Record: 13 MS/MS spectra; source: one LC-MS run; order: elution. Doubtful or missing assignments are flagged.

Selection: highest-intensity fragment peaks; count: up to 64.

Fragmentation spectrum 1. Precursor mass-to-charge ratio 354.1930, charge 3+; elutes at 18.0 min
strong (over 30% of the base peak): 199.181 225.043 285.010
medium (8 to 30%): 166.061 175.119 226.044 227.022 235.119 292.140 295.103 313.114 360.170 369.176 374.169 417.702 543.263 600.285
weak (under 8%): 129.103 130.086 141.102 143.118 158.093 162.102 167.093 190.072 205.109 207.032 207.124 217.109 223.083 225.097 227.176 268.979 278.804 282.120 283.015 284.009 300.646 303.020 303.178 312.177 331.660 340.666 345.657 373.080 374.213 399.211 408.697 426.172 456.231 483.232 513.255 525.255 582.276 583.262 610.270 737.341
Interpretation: LIPHSGSH(+57.02)R [low, 40%]; alternatively LIPH(+57.02)SGSHR [very low, 10%]
The site of the modification is ambiguous.
Neutral mass: 1059.557 Da
Ion assignments for the first candidate:
175.119 → y(1)
456.231 → y(3)
513.255 → y(4)
600.285 → y(5)
300.646 → y(5) 2+
737.341 → y(6)
369.176 → y(6) 2+
417.702 → y(7) 2+
278.804 → y(7) 3+
227.176 → b(2)
303.178 → b(6) 2+
158.093 → y(1)-NH3
582.276 → y(5)-H2O
583.262 → y(5)-NH3
360.170 → y(6)-H2O 2+
408.697 → y(7)-H2O 2+
199.181 → a(2)
282.120 → internal HSG
426.172 → internal SGSH(+57.02)

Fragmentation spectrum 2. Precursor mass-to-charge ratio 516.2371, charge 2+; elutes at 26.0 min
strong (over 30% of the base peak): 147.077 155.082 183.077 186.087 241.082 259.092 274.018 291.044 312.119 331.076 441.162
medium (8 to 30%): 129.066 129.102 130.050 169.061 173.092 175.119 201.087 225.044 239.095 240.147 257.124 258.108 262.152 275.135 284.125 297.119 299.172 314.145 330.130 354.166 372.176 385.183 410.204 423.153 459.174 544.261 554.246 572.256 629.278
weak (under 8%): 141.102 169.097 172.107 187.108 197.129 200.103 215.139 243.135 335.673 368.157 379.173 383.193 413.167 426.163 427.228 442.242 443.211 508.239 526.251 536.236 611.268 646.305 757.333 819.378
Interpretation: EAEELGQQAG [high, 99%]
Mods: none | Chemical formula: C41H66N12O19 | Error: +2.8 ppm | Neutral mass: 1030.460 Da
Ion assignments:
147.077 → y(2)
275.135 → y(3)
201.087 → b(2)
330.130 → b(3)
459.174 → b(4)
572.256 → b(5)
629.278 → b(6)
757.333 → b(7)
129.066 → y(2)-H2O
257.124 → y(3)-H2O
258.108 → y(3)-NH3
385.183 → y(4)-H2O
183.077 → b(2)-H2O
312.119 → b(3)-H2O
441.162 → b(4)-H2O
554.246 → b(5)-H2O
611.268 → b(6)-H2O
173.092 → a(2)
544.261 → a(5)
299.172 → internal LGQ
314.145 → internal GQQ
354.166 → internal EEL-H2O
372.176 → internal EEL
427.228 → internal LGQQ
443.211 → internal AEEL

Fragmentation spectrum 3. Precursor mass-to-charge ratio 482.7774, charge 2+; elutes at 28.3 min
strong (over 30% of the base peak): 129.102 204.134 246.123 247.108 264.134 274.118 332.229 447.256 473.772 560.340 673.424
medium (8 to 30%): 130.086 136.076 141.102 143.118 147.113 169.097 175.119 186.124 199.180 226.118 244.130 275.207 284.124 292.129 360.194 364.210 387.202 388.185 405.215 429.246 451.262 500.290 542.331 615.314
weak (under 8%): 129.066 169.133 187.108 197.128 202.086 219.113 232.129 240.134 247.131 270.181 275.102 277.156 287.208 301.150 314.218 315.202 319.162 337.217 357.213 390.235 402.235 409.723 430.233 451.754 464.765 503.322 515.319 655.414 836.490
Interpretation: QYLLDK(+57.02)K [medium, 70%]
Neutral mass: 963.540 Da
Ion assignments:
147.113 → y(1)
332.229 → y(2)
447.256 → y(3)
560.340 → y(4)
673.424 → y(5)
337.217 → y(5) 2+
836.490 → y(6)
292.129 → b(2)
405.215 → b(3)
409.723 → b(6) 2+
129.102 → y(1)-H2O
130.086 → y(1)-NH3
314.218 → y(2)-H2O
315.202 → y(2)-NH3
429.246 → y(3)-H2O
430.233 → y(3)-NH3
542.331 → y(4)-H2O
655.414 → y(5)-H2O
274.118 → b(2)-H2O
275.102 → b(2)-NH3
387.202 → b(3)-H2O
388.185 → b(3)-NH3
500.290 → b(4)-H2O
615.314 → b(5)-H2O
264.134 → a(2)
473.772 → parent-H2O 2+
277.156 → internal YL
301.150 → internal DK(+57.02)
136.076 → imm(Y)

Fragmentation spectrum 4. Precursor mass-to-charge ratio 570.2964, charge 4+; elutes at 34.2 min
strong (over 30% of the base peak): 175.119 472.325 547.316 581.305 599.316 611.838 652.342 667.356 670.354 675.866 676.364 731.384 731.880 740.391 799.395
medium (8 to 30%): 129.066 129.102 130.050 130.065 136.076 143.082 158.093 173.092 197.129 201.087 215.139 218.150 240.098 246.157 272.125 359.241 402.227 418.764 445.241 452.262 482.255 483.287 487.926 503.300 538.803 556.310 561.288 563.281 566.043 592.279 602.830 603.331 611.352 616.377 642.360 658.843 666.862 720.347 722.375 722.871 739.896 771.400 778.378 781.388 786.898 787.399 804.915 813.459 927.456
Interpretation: EIRAEAEQQ(+0.98)Q(+0.98)QERAHLLAR [low, 50%]; alternatively EIRAEAEQQQ(+0.98)QERAHLLAR selected as M+1 [very low, 25%]; alternatively EIRAEAEQ(+0.98)QQ(+0.98)QERAHLLAR [very low, 15%]
Neutral mass: 2277.156 Da
Ion assignments for the first candidate:
175.119 → y(1)
246.157 → y(2)
359.241 → y(3)
472.325 → y(4)
418.764 → y(7) 2+
483.287 → y(8) 2+
547.316 → y(9) 2+
611.838 → y(10) 2+
676.364 → y(11) 2+
740.391 → y(12) 2+
804.915 → y(13) 2+
599.316 → b(5)
670.354 → b(6)
799.395 → b(7)
927.456 → b(8)
158.093 → y(1)-NH3
538.803 → y(9)-NH3 2+
602.830 → y(10)-H2O 2+
667.356 → y(11)-H2O 2+
731.384 → y(12)-H2O 2+
731.880 → y(12)-NH3 2+
452.262 → b(4)-H2O
581.305 → b(5)-H2O
652.342 → b(6)-H2O
781.388 → b(7)-H2O
215.139 → a(2)
642.360 → a(6)
771.400 → a(7)
566.043 → parent-NH3 4+
173.092 → internal AE-CO
201.087 → internal AE
272.125 → internal AEA
603.331 → y(10)-H2O 2+ 13C

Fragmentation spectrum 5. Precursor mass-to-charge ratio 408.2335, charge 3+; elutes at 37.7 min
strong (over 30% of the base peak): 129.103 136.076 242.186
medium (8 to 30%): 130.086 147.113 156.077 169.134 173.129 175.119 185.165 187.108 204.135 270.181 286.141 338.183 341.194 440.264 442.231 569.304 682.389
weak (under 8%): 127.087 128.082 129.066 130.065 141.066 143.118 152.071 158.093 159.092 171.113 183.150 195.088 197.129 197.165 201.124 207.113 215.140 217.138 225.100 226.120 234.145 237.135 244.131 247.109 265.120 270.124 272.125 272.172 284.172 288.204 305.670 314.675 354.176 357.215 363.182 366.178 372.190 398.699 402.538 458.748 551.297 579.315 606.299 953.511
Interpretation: (+57.02)-VLGDVIEVHGK [medium, 70%]
Neutral mass: 1221.679 Da
Ion assignments:
147.113 → y(1)
204.135 → y(2)
341.194 → y(3)
440.264 → y(4)
569.304 → y(5)
682.389 → y(6)
953.511 → y(9)
270.181 → b(2)
442.231 → b(4)
130.086 → y(1)-NH3
187.108 → y(2)-NH3
551.297 → y(5)-H2O
129.103 → a(1)
242.186 → a(2)
143.118 → internal LG-CO
171.113 → internal LG
195.088 → internal HG
237.135 → internal VH
272.125 → internal GDV
286.141 → internal LGD
366.178 → internal EVH

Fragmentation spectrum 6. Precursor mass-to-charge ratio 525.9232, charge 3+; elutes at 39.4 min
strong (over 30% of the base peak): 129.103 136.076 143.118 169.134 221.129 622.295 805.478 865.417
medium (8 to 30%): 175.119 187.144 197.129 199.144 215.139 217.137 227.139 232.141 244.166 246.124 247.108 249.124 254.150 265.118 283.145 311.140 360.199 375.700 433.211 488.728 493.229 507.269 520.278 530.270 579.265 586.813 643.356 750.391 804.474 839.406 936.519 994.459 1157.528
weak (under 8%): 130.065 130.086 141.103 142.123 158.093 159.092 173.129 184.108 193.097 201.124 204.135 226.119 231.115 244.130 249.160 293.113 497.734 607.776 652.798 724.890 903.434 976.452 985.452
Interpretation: ITFYEDK(+58.01)NFQGR [medium, 70%]
Neutral mass: 1574.748 Da
Ion assignments:
175.119 → y(1)
232.141 → y(2)
360.199 → y(3)
507.269 → y(4)
607.776 → y(9) 2+
215.139 → b(2)
158.093 → y(1)-NH3
197.129 → b(2)-H2O
187.144 → a(2)
136.076 → imm(Y)

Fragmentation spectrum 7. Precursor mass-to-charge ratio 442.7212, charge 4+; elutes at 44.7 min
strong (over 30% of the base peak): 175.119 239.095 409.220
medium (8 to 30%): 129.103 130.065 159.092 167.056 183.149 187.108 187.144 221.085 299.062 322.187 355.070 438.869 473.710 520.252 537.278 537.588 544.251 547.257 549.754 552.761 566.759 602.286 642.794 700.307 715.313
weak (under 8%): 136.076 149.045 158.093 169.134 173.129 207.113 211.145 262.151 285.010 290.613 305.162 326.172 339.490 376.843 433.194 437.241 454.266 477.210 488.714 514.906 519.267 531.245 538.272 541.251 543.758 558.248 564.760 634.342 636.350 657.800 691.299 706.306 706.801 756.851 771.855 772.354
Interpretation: unknown
Neutral mass: 1766.856 Da

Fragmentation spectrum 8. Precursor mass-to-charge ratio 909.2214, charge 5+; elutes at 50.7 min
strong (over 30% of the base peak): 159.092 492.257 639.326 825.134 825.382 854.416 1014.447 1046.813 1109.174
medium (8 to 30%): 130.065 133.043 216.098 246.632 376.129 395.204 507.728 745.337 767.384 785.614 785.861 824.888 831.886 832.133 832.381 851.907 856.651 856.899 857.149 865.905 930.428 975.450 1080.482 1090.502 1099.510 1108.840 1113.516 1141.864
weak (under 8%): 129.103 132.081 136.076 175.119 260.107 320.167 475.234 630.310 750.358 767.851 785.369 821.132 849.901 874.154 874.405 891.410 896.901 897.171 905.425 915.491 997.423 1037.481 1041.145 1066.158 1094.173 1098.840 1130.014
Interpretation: KGELSDDYPSLQAMGWEGNEVGSFHVH(+57.02)SGAWVC(+57.02)SQFPGYR [very low, 10%]; alternatively KGELSDDYPSLQAMGWEGNEVGSFH(+57.02)VHSGAWVC(+57.02)SQFPGYR [very low, 10%]; alternatively KGELSDDYPSLQAM(+57.02)GWEGNEVGSFHVHSGAWVC(+57.02)SQFPGYR [very low, 10%]
The site of the modification is ambiguous.
Neutral mass: 4541.071 Da
Ion assignments for the first candidate:
175.119 → y(1)
395.204 → y(3)
492.257 → y(4)
246.632 → y(4) 2+
639.326 → y(5)
320.167 → y(5) 2+
767.384 → y(6)
854.416 → y(7)
1014.447 → y(8)
507.728 → y(8) 2+
1113.516 → y(9)
630.310 → b(6)
745.337 → b(7)
475.234 → y(4)-NH3
750.358 → y(6)-NH3
997.423 → y(8)-NH3
1037.481 → y(17)-H2O 2+
216.098 → internal SQ
260.107 → internal VC(+57.02)
376.129 → internal C(+57.02)SQ
133.043 → imm(C(cam))
136.076 → imm(Y)
159.092 → imm(W)

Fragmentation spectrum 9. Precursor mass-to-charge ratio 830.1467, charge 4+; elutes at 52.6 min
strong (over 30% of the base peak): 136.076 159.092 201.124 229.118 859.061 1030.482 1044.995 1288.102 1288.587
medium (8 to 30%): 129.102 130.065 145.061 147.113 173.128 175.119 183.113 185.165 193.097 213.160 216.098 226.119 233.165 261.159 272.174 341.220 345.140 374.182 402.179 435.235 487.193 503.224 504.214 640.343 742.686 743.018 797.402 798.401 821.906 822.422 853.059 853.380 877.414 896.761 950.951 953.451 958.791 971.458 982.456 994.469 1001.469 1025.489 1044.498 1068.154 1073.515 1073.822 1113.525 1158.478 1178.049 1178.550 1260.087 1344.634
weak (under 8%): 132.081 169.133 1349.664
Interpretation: VESGAWIGYEHTSFC(+57.02)GQQ(+0.98)FILERGEYPR [low, 55%]; alternatively VESGAWIGYEHTSFC(+57.02)GQ(+0.98)QFILERGEYPR [low, 45%]
The site of the modification is ambiguous.
Neutral mass: 3316.558 Da
Ion assignments for the first candidate:
175.119 → y(1)
272.174 → y(2)
435.235 → y(3)
640.343 → y(10) 2+
797.402 → y(13) 2+
877.414 → y(14) 2+
950.951 → y(15) 2+
994.469 → y(16) 2+
1044.995 → y(17) 2+
1113.525 → y(18) 2+
742.686 → y(18) 3+
1178.049 → y(19) 2+
1288.102 → y(21) 2+
859.061 → y(21) 3+
1344.634 → y(22) 2+
896.761 → y(22) 3+
958.791 → y(23) 3+
982.456 → y(24) 3+
1001.469 → y(25) 3+
1030.482 → y(26) 3+
229.118 → b(2)
201.124 → a(2)
145.061 → internal SG
216.098 → internal SGA
233.165 → internal FI-CO
261.159 → internal FI
345.140 → internal ESGA
402.179 → internal SGAW
487.193 → internal GYEH
136.076 → imm(Y)
159.092 → imm(W)
743.018 → y(18) 3+ 13C
1178.550 → y(19) 2+ 13C

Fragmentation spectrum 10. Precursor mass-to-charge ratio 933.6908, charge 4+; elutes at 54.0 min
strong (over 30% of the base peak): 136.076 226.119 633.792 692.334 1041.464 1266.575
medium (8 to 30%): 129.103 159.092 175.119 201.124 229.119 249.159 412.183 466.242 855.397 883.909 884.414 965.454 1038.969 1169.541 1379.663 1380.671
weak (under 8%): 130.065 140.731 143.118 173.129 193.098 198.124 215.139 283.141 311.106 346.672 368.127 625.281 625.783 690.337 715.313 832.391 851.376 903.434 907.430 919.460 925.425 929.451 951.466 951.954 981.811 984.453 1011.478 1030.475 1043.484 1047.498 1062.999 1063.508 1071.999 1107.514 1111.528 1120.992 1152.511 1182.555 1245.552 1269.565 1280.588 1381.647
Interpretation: VEGGTW(+31.99)AVYERPNFAGYM(+15.99)YILPQGEYPEYQR [medium, 80%]
Neutral mass: 3730.734 Da
Ion assignments:
175.119 → y(1)
466.242 → y(3)
692.334 → y(5)
346.672 → y(5) 2+
855.397 → y(6)
984.453 → y(7)
1041.464 → y(8)
1169.541 → y(9)
1266.575 → y(10)
633.792 → y(10) 2+
1379.663 → y(11)
690.337 → y(11) 2+
1047.498 → y(17) 2+
229.119 → b(2)
832.391 → b(8)
1280.588 → b(11)
883.909 → b(16) 2+
965.454 → b(17) 2+
1038.969 → b(18) 2+
1152.511 → y(9)-NH3
625.281 → y(10)-NH3 2+
715.313 → b(7)-H2O
201.124 → a(2)
198.124 → internal PQ-CO
226.119 → internal PQ
283.141 → internal PQG
311.106 → internal YM(+15.99)
368.127 → internal GYM(+15.99)
412.183 → internal PQGE
136.076 → imm(Y)
159.092 → imm(W)
884.414 → b(16) 2+ 13C
1380.671 → y(11) 13C

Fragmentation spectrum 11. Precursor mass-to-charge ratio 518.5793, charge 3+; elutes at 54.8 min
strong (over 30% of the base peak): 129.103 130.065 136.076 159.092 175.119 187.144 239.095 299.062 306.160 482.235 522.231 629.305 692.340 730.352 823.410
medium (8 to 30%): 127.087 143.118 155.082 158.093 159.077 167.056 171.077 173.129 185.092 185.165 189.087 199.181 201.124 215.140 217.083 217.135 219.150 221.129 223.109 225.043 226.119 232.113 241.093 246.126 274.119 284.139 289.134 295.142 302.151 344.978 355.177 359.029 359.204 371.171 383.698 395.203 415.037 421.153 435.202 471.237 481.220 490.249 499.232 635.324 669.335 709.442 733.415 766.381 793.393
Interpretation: (+57.02)-APSWFDTGLSEMR [medium, 70%]
Neutral mass: 1552.716 Da
Ion assignments:
175.119 → y(1)
306.160 → y(2)
435.202 → y(3)
522.231 → y(4)
635.324 → y(5)
692.340 → y(6)
793.393 → y(7)
226.119 → b(2)
499.232 → b(4)
158.093 → y(1)-NH3
289.134 → y(2)-NH3
295.142 → b(3)-H2O
481.220 → b(4)-H2O
471.237 → a(4)
371.171 → internal PSW
159.092 → imm(W)

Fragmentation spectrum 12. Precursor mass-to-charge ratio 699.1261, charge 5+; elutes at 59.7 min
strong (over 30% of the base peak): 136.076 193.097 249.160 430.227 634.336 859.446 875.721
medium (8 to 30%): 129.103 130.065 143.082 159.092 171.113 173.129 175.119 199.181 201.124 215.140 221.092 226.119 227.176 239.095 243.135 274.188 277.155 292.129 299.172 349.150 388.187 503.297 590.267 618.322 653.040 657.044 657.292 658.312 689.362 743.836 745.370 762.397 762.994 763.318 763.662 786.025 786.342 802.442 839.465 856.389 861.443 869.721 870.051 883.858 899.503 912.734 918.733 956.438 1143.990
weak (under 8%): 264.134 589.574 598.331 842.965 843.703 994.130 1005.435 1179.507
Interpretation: GYQYLLEPGDFRHWNEWGAFQPQMQSLR, carrying a potassium ion in place of a proton (+37.956 Da) at an undetermined site [fairly high, 90%]
Neutral mass: 3490.594 Da
Ion assignments:
175.119 → y(1)
503.297 → y(4)
634.336 → y(5)
762.397 → y(6)
859.446 → y(7)
430.227 → y(7) 2+
786.025 → y(18) 3+
875.721 → y(21) 3+
918.733 → y(22) 3+
956.438 → y(23) 3+
994.130 → y(24) 3+
221.092 → b(2)
349.150 → b(3)
1143.990 → b(18) 2+
762.994 → b(18) 3+
1179.507 → b(19) 2+
745.370 → y(6)-NH3
856.389 → y(14)-H2O 2+
193.097 → a(2)
173.129 → internal SL-CO
199.181 → internal LL-CO
201.124 → internal SL
215.140 → internal LE-CO
226.119 → internal QP
227.176 → internal LL
243.135 → internal LE
249.160 → internal YL-CO
264.134 → internal YQ-CO
277.155 → internal YL
292.129 → internal YQ
136.076 → imm(Y)
159.092 → imm(W)

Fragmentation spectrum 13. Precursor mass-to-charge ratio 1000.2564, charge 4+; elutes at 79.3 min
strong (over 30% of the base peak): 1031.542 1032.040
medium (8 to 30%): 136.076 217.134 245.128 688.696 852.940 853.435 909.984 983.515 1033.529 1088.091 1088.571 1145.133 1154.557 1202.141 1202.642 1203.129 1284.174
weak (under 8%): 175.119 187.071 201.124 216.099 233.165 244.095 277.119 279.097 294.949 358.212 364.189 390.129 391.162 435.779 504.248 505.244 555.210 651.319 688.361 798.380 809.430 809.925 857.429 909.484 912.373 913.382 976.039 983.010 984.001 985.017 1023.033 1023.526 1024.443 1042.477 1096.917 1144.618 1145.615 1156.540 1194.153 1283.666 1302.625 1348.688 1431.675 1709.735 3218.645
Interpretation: LFDQFFGEGLFEYDLLPFLSSTISPYYRQSLFR selected as M+2 [medium, 80%]; alternatively LFDQFFGEGLFEYDLLPFLSSTISPYYRQ(+0.98)SLFR selected as M+1 [very low, 10%]
Either deamidation, or the instrument picked a heavier isotope.
Neutral mass: 3996.996 Da (M+2 peak)
Ion assignments for the first candidate:
175.119 → y(1)
809.430 → y(13) 2+
852.940 → y(14) 2+
909.484 → y(15) 2+
983.010 → y(16) 2+
1031.542 → y(17) 2+
1088.091 → y(18) 2+
1144.618 → y(19) 2+
1202.141 → y(20) 2+
1283.666 → y(21) 2+
504.248 → b(4)
651.319 → b(5)
798.380 → b(6)
1154.557 → b(10)
1023.033 → y(17)-NH3 2+
1024.443 → b(9)-NH3
233.165 → a(2)
244.095 → internal GEG
358.212 → internal LPF
391.162 → internal FDQ
555.210 → internal FEYD
136.076 → imm(Y)
809.925 → y(13) 2+ 13C
853.435 → y(14) 2+ 13C
909.984 → y(15) 2+ 13C
983.515 → y(16) 2+ 13C
1023.526 → y(17)-NH3 2+ 13C
1032.040 → y(17) 2+ 13C
1202.642 → y(20) 2+ 13C
1284.174 → y(21) 2+ 13C

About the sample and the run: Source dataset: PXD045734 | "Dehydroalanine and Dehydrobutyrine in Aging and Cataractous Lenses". Taxonomy: Homo sapiens. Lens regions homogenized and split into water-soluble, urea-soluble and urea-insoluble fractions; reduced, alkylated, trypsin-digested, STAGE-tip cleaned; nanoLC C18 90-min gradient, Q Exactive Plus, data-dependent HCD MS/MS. Sample details: material: lens fiber cells; extract: urea-insoluble fraction; lens region: inner nucleus. Enzyme used for proteolysis: trypsin. Fragmentation = HCD.